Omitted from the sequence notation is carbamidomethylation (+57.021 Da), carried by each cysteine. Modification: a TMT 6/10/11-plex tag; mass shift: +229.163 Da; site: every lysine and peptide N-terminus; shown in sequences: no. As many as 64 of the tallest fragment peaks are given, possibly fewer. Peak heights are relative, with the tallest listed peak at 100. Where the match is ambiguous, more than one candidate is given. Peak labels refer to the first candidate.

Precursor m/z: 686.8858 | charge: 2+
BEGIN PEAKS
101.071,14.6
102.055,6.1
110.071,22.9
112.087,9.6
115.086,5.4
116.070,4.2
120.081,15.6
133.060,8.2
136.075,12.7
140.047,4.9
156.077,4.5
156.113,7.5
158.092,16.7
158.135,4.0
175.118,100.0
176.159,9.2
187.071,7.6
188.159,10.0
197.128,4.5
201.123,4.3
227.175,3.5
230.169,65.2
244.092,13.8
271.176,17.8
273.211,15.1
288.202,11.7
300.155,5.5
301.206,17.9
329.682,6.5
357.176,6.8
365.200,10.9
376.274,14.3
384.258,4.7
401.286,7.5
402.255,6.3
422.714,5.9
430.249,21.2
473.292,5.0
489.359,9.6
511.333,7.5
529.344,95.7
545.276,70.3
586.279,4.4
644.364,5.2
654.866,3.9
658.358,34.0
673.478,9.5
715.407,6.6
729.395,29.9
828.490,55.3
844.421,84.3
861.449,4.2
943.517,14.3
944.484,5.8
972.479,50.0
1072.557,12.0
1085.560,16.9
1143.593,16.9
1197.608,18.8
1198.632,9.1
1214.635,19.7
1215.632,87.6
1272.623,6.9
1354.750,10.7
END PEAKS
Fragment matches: 175.12 (y(1) +R) | 288.20 (y(2) +L) | 401.29 (y(3) +I) | 529.34 (y(4) +Q) | 644.36 (y(5) +D) | 715.41 (y(6) +A) | 828.49 (y(7) +L) | 943.52 (y(8) +D) | 1072.56 (y(9) +E) | 301.21 (b(1) +A) | 430.25 (b(2) +E) | 545.28 (b(3) +D) | 658.36 (b(4) +L) | 729.40 (b(5) +A) | 844.42 (b(6) +D) | 972.48 (b(7) +Q) | 1085.56 (b(8) +I) | 158.09 (y(1)-NH3) | 271.18 (y(2)-NH3) | 384.26 (y(3)-NH3) | 511.33 (y(4)-H2O) | 273.21 (a(1)) | 402.26 (a(2)) | 944.48 (a(7)) | 187.07 (int(AD)) | 227.18 (int(IL)) | 244.09 (int(DQ)) | 300.16 (int(DLA)) | 357.18 (int(DQI)) | 101.07 (immonium Q) | 102.06 (immonium E) | 112.09 (immonium R-NH3) | 230.17 (whole tag)
Leading candidate: AEDLADQILR (prob. 99%)
Modified residues: only the fixed ones | Molecular formula: C56[13C]4H102N15[15N]O20 | Monoisotopic mass: 1371.7561 Da | Share of listed intensity explained: 70% | Bonds covered: 9 of 9 | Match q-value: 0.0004 | Species: Nematostella vectensis | Residues the ladder does not order: none

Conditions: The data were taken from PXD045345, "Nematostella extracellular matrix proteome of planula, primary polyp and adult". Organism of origin: Nematostella vectensis. Recorded for this sample: material: decellularized mesoglea (extracellular matrix). The protein sample was treated with trypsin for digestion. Data were collected on Q Exactive.